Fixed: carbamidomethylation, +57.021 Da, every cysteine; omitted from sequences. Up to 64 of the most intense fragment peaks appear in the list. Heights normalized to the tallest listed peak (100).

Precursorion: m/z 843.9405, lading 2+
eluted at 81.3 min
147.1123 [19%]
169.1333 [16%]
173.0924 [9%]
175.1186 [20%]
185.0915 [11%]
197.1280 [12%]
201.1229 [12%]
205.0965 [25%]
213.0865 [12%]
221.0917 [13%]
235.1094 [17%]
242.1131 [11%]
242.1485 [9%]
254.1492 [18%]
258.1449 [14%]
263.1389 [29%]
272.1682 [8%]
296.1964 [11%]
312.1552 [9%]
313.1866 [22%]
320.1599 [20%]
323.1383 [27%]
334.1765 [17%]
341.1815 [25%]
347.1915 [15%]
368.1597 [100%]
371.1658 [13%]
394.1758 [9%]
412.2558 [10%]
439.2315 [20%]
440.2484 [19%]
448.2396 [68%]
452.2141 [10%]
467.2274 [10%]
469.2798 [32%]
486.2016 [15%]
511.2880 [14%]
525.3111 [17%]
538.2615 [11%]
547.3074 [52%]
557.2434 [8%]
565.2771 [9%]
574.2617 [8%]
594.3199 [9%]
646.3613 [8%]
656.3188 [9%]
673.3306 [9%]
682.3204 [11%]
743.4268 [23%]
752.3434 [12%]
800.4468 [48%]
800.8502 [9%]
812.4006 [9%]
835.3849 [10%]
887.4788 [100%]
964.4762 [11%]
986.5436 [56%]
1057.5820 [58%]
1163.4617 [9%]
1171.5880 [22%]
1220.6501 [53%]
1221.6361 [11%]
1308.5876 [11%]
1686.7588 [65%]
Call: FGYVYAVSGPVVTAEK - 0.99
Modifications: none
Monoisotopic mass: 1685.8665 Da
Cleavages seen: 12 of 15
From protein: H(+)-transporting two-sector ATPase (g.32260, A0A1B6FJR4)
Position in protein: 15-30
Precursor neutral mass: 1685.866 Da
Residues whose order the peaks leave open: F1-G2, P10-V11, A14-E15
Annotation: 147.1123 -> y1; 169.1333 -> PV-28 internal; 173.0924 -> TA internal; 197.1280 -> PV internal; 201.1229 -> VT internal; 205.0965 -> b2; 221.0917 -> GY internal; 242.1131 -> SGP internal; 254.1492 -> GPV internal; 258.1449 -> y2-18; 263.1389 -> YV internal; 296.1964 -> PVV internal; 320.1599 -> GYV internal; 334.1765 -> VYA internal; 341.1815 -> VSGP internal; 347.1915 -> y3; 368.1597 -> b3; 439.2315 -> a4; 448.2396 -> y4; 467.2274 -> b4; 547.3074 -> y5; 743.4268 -> y7; 800.4468 -> y8; 887.4788 -> y9; 986.5436 -> y10; 1057.5820 -> y11; 1220.6501 -> y12; 1221.6361 -> b12-18

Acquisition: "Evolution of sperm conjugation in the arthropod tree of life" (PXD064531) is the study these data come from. Experimental condition: organism: Cuerna striata; material: spermatostyles (pooled from several males); extract: SDS-PAGE gel slice, in-gel tryptic digest; fraction: gel slice 3. Digestion protease: trypsin. Instrument of acquisition: Orbitrap Fusion Lumos.